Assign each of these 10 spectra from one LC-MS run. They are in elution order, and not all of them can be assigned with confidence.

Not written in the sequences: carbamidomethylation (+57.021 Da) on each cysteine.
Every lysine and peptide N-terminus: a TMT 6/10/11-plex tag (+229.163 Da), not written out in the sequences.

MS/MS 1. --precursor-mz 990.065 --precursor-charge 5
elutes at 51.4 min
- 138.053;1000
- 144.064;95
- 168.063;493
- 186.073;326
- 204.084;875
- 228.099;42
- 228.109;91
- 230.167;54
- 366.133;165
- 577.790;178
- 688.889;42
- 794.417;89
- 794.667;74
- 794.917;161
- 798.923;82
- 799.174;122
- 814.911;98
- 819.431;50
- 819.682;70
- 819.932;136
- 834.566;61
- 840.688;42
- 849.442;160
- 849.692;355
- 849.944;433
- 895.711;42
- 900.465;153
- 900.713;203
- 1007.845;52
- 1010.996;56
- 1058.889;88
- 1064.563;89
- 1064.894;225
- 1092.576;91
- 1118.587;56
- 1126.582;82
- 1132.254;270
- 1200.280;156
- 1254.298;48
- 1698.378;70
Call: unidentified

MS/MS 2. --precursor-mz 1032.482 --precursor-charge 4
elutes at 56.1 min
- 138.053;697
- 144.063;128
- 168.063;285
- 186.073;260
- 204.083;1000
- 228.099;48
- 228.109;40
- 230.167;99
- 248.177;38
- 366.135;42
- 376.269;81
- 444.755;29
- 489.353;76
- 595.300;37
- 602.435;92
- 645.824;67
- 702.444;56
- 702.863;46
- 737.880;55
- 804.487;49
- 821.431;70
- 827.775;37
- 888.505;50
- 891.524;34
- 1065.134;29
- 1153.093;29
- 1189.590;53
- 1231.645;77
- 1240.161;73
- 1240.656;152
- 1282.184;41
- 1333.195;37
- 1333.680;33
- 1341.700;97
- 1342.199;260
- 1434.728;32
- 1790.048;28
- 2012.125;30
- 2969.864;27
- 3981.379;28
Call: KDADEGDTLANSSDLLK plus an N-glycan near 1648 Da; its composition is open
Match confidence: 90%
Interpreted peaks:
y1	376.269
y2	489.353
y3	602.435
y5	804.487
y6	891.524
b2	702.444
b4	888.505
b4++	444.755
b7	1189.590
b7++	595.300
b8++	645.824
b10++	737.880
oxonium HexNAc fragment	138.053
oxonium HexNAc fragment	144.063
oxonium HexNAc-2H2O	168.063
oxonium HexNAc-H2O	186.073
oxonium HexNAc	204.083
oxonium HexHexNAc	366.135
Y0++	1240.161
Y1++	1341.700
intact tag	230.167
Y0++ isotope	1240.656
Y1++ isotope	1342.199

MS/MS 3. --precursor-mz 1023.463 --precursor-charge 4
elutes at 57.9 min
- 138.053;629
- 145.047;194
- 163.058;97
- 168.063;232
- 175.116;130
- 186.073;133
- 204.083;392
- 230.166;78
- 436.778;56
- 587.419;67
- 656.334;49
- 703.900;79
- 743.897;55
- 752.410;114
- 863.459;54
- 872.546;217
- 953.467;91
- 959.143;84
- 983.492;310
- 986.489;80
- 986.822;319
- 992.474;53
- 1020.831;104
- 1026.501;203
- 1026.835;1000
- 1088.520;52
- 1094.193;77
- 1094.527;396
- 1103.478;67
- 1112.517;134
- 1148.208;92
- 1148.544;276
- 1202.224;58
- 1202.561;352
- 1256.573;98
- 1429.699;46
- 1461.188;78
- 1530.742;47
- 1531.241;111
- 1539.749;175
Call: KLGDCISRDSYPDGNITWYR with an N-glycan of about 1216 Da, composition not settled
Match confidence: 90%
Interpreted peaks:
y1	175.116
b1	587.419
b4	872.546
b4++	436.778
b9++	752.410
b13++	983.492
b9-NH3++	743.897
oxonium HexNAc fragment	138.053
oxonium HexNAc-2H2O	168.063
oxonium HexNAc-H2O	186.073
oxonium HexNAc	204.083
Y1+++	1026.501
Y2+++	1094.193
Y3+++	1148.208
Y4+++	1202.224
intact tag	230.166
Y3+++ isotope	1148.544

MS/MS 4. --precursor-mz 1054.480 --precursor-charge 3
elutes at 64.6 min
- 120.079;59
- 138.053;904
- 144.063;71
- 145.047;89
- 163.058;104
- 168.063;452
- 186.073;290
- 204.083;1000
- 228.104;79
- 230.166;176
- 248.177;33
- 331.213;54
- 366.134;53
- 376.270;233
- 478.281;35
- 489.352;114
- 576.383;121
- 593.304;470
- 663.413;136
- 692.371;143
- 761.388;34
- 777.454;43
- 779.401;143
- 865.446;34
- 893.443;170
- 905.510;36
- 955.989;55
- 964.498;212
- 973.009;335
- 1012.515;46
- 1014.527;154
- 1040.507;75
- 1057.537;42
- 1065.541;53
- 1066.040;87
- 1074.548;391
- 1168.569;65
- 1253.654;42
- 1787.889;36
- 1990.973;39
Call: TFDVSNFQNSSIK, glycosylated (about 1216 Da of glycan, composition uncertain)
Match confidence: 90%
Interpreted peaks:
y1	376.270
y2	489.352
y3	576.383
y4	663.413
y5	777.454
y6	905.510
y9	1253.654
b1	331.213
b2	478.281
b3	593.304
b4	692.371
b5	779.401
b6	893.443
b7	1040.507
b8	1168.569
b5-H2O	761.388
a6	865.446
a7	1012.515
oxonium HexNAc fragment	138.053
oxonium HexNAc fragment	144.063
oxonium HexNAc-2H2O	168.063
oxonium HexNAc-H2O	186.073
oxonium HexNAc	204.083
oxonium HexHexNAc	366.134
Y0++	973.009
Y1++	1074.548
imm(F)	120.079
intact tag	230.166

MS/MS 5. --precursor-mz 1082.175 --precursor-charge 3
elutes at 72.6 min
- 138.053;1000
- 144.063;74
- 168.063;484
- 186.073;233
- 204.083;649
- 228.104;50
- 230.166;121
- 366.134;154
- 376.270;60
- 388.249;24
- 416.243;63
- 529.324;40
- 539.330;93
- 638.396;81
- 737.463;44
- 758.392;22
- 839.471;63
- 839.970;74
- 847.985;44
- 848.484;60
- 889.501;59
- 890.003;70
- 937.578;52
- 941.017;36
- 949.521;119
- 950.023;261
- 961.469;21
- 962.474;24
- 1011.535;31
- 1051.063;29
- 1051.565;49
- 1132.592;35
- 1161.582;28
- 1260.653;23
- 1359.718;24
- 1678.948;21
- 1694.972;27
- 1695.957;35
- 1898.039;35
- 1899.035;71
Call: WINDTVVVYK, glycosylated (about 1550 Da of glycan, composition uncertain)
Match confidence: 90%
Interpreted peaks:
y1	376.270
y2	539.330
y3	638.396
y4	737.463
y6	937.578
b1	416.243
b2	529.324
b4	758.392
a1	388.249
oxonium HexNAc fragment	138.053
oxonium HexNAc fragment	144.063
oxonium HexNAc-2H2O	168.063
oxonium HexNAc-H2O	186.073
oxonium HexNAc	204.083
oxonium HexHexNAc	366.134
Y0++	847.985
Y1++	949.521
Y2++	1051.063
Y0	1694.972
Y1	1898.039
intact tag	230.166
Y0++ isotope	848.484
Y1++ isotope	950.023
Y2++ isotope	1051.565
Y1 isotope	1899.035

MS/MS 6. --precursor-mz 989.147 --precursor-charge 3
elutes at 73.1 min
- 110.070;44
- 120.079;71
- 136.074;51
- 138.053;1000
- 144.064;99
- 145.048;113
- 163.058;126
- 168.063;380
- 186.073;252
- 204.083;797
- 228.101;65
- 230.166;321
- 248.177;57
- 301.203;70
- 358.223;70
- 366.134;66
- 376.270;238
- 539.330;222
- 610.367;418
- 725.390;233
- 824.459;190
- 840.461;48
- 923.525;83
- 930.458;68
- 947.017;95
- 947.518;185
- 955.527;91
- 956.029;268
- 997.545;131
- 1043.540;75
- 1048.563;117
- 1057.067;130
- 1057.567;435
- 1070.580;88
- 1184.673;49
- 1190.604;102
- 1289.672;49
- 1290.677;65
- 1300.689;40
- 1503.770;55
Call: AGPNGTLFVVDAYK carrying about 1054 Da of N-glycan of unsettled composition, taking the precursor as the M+1 isotope peak
Match confidence: 90%
Interpreted peaks:
y1	376.270
y2	539.330
y3	610.367
y4	725.390
y5	824.459
y6	923.525
b1	301.203
b2	358.223
b7	840.461
b11	1300.689
oxonium HexNAc fragment	138.053
oxonium HexNAc fragment	144.064
oxonium HexNAc-2H2O	168.063
oxonium HexNAc-H2O	186.073
oxonium HexNAc	204.083
oxonium HexHexNAc	366.134
Y0++	955.527
Y1++	1057.067
imm(F)	120.079
imm(Y)	136.074
intact tag	230.166

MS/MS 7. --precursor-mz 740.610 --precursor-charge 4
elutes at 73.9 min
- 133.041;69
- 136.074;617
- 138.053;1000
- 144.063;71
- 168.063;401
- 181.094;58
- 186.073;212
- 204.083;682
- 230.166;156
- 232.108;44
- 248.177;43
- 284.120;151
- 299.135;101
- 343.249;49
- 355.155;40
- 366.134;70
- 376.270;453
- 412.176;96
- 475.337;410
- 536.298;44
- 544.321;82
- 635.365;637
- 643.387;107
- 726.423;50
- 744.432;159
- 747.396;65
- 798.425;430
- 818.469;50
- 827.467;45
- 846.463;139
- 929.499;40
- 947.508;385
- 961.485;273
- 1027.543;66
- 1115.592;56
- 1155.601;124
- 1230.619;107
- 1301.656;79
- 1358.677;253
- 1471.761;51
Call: not identified

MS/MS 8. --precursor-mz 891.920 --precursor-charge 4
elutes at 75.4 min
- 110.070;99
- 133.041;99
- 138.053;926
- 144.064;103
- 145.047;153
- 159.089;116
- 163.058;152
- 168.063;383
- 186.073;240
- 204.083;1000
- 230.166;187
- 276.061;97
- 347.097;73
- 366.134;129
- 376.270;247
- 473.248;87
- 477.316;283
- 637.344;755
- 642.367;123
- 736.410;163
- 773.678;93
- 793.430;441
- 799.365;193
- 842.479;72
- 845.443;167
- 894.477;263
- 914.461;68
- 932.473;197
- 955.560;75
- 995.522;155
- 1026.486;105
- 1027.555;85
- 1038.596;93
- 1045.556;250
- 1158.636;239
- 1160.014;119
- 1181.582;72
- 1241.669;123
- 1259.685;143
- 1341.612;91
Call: no reliable match

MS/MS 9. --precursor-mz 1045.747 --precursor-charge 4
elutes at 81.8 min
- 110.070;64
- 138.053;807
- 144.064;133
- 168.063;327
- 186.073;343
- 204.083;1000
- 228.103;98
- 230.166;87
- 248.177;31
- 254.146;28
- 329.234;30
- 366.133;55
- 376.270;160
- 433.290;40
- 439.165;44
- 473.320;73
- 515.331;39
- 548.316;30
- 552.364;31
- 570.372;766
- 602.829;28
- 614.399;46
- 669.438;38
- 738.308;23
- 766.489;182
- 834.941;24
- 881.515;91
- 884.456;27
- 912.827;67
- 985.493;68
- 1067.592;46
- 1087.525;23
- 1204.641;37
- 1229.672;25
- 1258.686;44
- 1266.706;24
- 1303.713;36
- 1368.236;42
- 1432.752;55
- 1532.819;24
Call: VSVVNSTLAEVHWDPVPPK, glycosylated (about 1648 Da of glycan, composition uncertain)
Match confidence: 90%
Interpreted peaks:
y1	376.270
y2	473.320
y3	570.372
y4	669.438
y5	766.489
y6	881.515
y7	1067.592
y8++	602.829
y9	1303.713
y10	1432.752
b1	329.234
b3	515.331
b4	614.399
b10	1229.672
y3-H2O	552.364
oxonium HexNAc fragment	138.053
oxonium HexNAc fragment	144.064
oxonium HexNAc-2H2O	168.063
oxonium HexNAc-H2O	186.073
oxonium HexNAc	204.083
oxonium HexHexNAc	366.133
Y0++	1266.706
Y1++	1368.236
int. HWD	439.165
imm(H)	110.070
intact tag	230.166

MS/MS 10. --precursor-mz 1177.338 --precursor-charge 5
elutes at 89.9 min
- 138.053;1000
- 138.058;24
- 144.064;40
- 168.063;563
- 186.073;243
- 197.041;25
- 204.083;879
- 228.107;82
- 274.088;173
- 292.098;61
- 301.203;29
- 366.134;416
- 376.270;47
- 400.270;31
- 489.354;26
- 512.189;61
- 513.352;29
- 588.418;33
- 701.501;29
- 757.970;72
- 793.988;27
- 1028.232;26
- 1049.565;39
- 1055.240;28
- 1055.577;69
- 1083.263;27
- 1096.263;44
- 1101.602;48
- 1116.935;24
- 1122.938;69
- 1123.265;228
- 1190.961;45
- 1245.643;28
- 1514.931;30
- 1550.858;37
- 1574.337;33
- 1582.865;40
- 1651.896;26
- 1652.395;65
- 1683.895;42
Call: AVISMLNETM(ox)NEAPEETKIVIK carrying about 2718 Da of N-glycan of unsettled composition, taking the precursor as the M+1 isotope peak
Match confidence: 90%
Interpreted peaks:
y1	376.270
y2	489.354
y3	588.418
y4	701.501
y9	1514.931
y9++	757.970
b1	301.203
b2	400.270
b3	513.352
oxonium HexNAc fragment	138.053
oxonium HexNAc fragment	144.064
oxonium HexNAc-2H2O	168.063
oxonium HexNAc-H2O	186.073
oxonium HexNAc	204.083
oxonium HexHexNAc	366.134
Y0+++	1055.240
Y1+++	1122.938
Y1++	1683.895
Y0+++ isotope	1055.577
Y1+++ isotope	1123.265

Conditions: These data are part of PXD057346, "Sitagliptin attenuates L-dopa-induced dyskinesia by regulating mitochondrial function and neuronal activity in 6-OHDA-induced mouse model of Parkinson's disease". Taxonomy: Mus musculus. Experimental condition: run type: fraction series; material: striatum; mixed conditions: vehicle + L-dopa and sitagliptin + L-dopa; fraction: fraction 07. Cleaved with trypsin. Tandem mass spectra were obtained on Orbitrap Exploris 240 by means of HCD fragmentation.